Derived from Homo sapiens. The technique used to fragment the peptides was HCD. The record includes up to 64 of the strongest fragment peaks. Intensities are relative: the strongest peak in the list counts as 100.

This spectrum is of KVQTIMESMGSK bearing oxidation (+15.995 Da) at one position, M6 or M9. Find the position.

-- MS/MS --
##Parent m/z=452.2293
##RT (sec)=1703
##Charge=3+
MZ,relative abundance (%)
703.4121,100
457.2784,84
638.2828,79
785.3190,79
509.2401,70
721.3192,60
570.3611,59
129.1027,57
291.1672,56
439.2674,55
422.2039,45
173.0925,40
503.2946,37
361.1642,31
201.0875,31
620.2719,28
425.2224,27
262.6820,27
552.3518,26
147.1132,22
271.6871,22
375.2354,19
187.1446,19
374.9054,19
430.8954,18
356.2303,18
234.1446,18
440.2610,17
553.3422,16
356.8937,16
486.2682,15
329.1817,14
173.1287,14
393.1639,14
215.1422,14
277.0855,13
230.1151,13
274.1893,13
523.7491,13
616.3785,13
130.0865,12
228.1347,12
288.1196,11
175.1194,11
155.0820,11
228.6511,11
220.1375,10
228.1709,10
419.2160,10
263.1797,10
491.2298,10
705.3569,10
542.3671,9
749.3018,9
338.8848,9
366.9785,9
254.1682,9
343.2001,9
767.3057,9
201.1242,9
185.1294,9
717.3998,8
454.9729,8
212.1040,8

Modification at M6 explains y(4) at 422.2039, y(5) at 509.2401 and y(6) at 638.2828; modification at M9 does not. M6 is the site: KVQTIM[Oxidation]ESMGSK.

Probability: 0.99
Marked peaks: 147.1132 [y(1)] | 234.1446 [y(2)] | 291.1672 [y(3)] | 422.2039 [y(4)] | 509.2401 [y(5)] | 638.2828 [y(6)] | 785.3190 [y(7)] | 393.1639 [y(7) 2+] | 228.1709 [b(2)] | 356.2303 [b(3)] | 457.2784 [b(4)] | 570.3611 [b(5)] | 717.3998 [b(6)] | 129.1027 [y(1)-H2O] | 130.0865 [y(1)-NH3] | 491.2298 [y(5)-H2O] | 620.2719 [y(6)-H2O] | 721.3192 [y(7)-CH4SO] | 767.3057 [y(7)-H2O] | 361.1642 [y(7)-CH4SO 2+] | 439.2674 [b(4)-H2O] | 220.1375 [b(4)-H2O 2+] | 552.3518 [b(5)-H2O] | 542.3671 [a(5)] | 430.8954 [parent-CH4SO 3+] | 212.1040 [int. QT-H2O] | 228.1347 [int. VQ] | 230.1151 [int. QT] | 277.0855 [int. M[Oxidation]E] | 329.1817 [int. VQT] | 343.2001 [int. QTI]